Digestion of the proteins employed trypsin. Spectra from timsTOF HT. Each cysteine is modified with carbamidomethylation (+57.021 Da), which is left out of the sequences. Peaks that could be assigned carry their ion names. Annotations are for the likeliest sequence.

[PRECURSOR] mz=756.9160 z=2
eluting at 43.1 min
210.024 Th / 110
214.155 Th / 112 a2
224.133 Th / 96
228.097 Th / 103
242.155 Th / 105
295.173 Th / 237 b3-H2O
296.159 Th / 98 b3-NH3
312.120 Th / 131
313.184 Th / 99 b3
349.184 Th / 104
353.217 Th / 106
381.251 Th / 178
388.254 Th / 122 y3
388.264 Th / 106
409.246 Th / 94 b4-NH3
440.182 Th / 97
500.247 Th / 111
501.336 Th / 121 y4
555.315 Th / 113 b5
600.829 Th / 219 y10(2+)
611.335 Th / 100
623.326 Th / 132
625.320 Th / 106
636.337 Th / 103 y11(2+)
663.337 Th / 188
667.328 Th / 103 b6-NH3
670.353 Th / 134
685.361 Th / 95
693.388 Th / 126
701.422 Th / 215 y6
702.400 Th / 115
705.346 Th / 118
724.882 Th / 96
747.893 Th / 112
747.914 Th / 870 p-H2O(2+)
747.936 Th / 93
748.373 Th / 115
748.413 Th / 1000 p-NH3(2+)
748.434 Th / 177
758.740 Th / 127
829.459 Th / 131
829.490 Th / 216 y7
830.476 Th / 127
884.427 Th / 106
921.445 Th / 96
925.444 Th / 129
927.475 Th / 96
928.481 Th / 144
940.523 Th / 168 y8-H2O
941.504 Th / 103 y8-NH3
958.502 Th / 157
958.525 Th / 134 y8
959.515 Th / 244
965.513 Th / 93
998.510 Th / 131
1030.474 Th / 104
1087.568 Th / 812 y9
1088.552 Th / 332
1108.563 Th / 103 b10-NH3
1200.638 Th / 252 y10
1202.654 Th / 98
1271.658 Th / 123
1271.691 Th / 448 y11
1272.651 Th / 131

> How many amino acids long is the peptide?
Residue count: 13.

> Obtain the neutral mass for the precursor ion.
1511.817 Da; that is (m/z − 1.00728) times 2.

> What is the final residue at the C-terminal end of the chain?
Lysine (K).

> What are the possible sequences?
QLALEEQEALLQK (firm, 99%)

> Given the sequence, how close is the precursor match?
Calculated m/z: 756.9170; error: -1.4 ppm.